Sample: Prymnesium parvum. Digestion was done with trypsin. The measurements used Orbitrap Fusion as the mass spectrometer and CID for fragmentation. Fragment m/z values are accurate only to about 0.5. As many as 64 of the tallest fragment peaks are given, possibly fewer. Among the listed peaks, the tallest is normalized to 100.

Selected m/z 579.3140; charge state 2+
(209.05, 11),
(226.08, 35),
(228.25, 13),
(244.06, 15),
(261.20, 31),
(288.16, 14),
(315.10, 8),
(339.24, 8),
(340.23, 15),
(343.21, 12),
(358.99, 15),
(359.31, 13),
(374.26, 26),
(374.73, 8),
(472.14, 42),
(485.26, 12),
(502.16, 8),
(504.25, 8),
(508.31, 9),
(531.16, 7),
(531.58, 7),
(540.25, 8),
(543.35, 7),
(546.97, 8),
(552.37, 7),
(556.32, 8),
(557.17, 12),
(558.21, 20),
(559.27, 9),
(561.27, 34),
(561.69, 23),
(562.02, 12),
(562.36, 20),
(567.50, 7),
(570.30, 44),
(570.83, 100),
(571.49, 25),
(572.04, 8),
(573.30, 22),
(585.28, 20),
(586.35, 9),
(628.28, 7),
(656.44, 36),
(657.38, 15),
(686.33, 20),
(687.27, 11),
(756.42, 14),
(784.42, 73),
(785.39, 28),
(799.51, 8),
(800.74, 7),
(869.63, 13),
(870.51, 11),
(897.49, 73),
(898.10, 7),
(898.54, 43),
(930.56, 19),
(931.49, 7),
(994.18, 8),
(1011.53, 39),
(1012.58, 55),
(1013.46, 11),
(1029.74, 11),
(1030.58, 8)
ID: ARDEIAQLNK
Est. probability: 99%
Intensity explained: 48%
Observed mass: 1156.613 Da
Order not shown by the fragments: A1-R2
Fragment assignments: 261.20 (y2 +NK), 374.26 (y3 +L), 502.16 (y4 +Q), 573.30 (y5 +A), 686.33 (y6 +I), 930.56 (y8 +DE), 228.25 (b2 +AR), 343.21 (b3 +D), 472.14 (b4 +E), 585.28 (b5 +I), 656.44 (b6 +A), 784.42 (b7 +Q), 897.49 (b8 +L), 1011.53 (b9 +N), 485.26 (y4-NH3), 556.32 (y5-NH3), 315.10 (a3), 628.28 (a6), 756.42 (a7), 570.30 (precursor-H2O(2+)), 586.35 (b5 13C), 657.38 (b6 13C), 687.27 (y6 13C), 785.39 (b7 13C), 931.49 (y8 13C)